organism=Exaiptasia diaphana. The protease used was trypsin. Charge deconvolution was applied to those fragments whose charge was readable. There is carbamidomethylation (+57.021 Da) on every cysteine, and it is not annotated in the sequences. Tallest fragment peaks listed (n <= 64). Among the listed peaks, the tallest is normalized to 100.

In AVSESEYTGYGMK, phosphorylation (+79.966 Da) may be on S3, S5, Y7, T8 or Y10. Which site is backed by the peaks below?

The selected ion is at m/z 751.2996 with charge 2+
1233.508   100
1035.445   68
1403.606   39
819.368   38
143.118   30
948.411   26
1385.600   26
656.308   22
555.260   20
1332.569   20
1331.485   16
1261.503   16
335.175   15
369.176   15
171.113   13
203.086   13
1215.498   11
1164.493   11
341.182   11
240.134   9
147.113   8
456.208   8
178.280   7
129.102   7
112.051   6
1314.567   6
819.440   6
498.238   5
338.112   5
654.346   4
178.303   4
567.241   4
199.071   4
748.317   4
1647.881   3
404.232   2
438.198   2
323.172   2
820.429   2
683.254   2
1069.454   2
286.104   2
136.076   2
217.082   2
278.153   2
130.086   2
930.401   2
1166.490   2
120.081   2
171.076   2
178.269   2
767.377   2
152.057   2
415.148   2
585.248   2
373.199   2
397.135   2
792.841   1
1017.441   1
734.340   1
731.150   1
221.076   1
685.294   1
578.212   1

The modified site is S3, giving AVS[+79.9663]ESEYTGYGMK. A modification at S3 accounts for b3 at 338.112, y9 at 1035.445 and y10 at 1164.493, whereas one at S5 does not. The ion evidence from y7 at 819.368, y8 at 948.411 and y9 at 1035.445 matches a modified S3 and not a modification on Y7. The evidence from y7 at 819.368, y8 at 948.411 and y9 at 1035.445 fits S3 and not T8.

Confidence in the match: high, 99%
Labelled peaks: y1-H2O = 129.102, y1-NH3 = 130.086, Imm-Y = 136.076, a2 = 143.118, y1 = 147.113, b2 = 171.113, internal-ES-H2O = 199.071, internal-ES = 217.082, b3-H3PO4 = 240.134, y2 = 278.153, y3 = 335.175, b3 = 338.112, b4-H3PO4 = 369.176, b5-H3PO4 = 456.208, y4 = 498.238, y5 = 555.260, b6-H3PO4 = 585.248, y6 = 656.308, b7-H3PO4 = 748.317, y7 = 819.368, y8-H2O = 930.401, y8 = 948.411, y9-H2O = 1017.441, y9 = 1035.445, b10-H3PO4 = 1069.454, y10 = 1164.493, y11-H3PO4 = 1233.508, y11 = 1331.485, y12-H3PO4 = 1332.569